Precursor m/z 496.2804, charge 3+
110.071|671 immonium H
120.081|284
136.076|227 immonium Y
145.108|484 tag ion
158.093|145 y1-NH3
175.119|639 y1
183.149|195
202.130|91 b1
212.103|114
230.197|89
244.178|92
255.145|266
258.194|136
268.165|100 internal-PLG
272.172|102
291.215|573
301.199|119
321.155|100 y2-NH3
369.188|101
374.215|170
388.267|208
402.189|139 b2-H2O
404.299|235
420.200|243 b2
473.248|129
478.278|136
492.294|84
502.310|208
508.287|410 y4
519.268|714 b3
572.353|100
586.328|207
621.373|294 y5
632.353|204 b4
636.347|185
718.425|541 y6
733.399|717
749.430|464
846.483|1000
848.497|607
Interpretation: [iTRAQ4plex]-GW[Dioxidation]VIHPLGLYR
Estimated confidence: good, 90%
Molecular formula: C68[13C]3H107N18[15N]O16 | Precursor error: -1.4 ppm | Intensity explained: 43% | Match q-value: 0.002 | Taxon: Mus musculus | Measured neutral mass: 1485.819 Da | Residues the ladder does not order: G8-Y10

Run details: The sample derives from Mus musculus. The digestion used trypsin. The instrument used was Q Exactive.